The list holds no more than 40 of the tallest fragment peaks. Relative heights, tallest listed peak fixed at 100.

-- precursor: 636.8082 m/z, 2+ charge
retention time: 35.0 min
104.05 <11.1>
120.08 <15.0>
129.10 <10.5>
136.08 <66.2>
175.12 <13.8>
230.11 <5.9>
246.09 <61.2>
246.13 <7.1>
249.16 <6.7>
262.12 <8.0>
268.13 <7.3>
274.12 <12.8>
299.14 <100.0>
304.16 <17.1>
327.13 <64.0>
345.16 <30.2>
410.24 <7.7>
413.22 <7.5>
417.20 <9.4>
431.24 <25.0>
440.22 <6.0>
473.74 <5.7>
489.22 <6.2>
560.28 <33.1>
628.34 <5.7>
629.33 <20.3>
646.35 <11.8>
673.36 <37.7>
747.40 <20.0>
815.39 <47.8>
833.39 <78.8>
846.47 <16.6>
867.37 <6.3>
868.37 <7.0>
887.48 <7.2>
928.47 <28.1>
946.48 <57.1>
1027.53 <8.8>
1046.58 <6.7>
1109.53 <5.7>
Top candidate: YYIC(+57.02)LEGQAR
Certainty: secure, 99%
Modifications: carbamidomethylation on C4
Molecular formula: C56H85N15O17S
Calculated monoisotopic mass: 1271.5969 Da
Precursor error: +3.9 ppm
Explained intensity: 66%
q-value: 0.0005
Source protein: Chitin-binding type-2 domain-containing protein (PSYICH_LOCUS14834, A0A9P0GFN5)
Residues: 178-187
Protein's organism: Psylliodes chrysocephalus
Peak assignments: 136.08 [immonium Y] | 175.12 [y1] | 246.13 [int. IC(+57.02)-CO] | 274.12 [int. IC(+57.02)] | 299.14 [a2] | 327.13 [b2] | 417.20 [y7 2+] | 431.24 [y4] | 440.22 [b3] | 473.74 [y8 2+] | 560.28 [y5] | 673.36 [y6] | 815.39 [y7-H2O] | 833.39 [y7] | 928.47 [y8-H2O] | 946.48 [y8] | 1109.53 [y9]
Probable second peptide in the scan: GAVSLVTGGASGLGK [z=2] - 646.35 [y8] | 747.40 [y9] | 846.47 [y10] | 1046.58 [y12]

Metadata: The sample was sourced from Psylliodes chrysocephalus. Conditions of this sample: material: whole body, adult females (pool of 4). The digesting enzyme was trypsin. Instrument and fragmentation method: Q Exactive, HCD.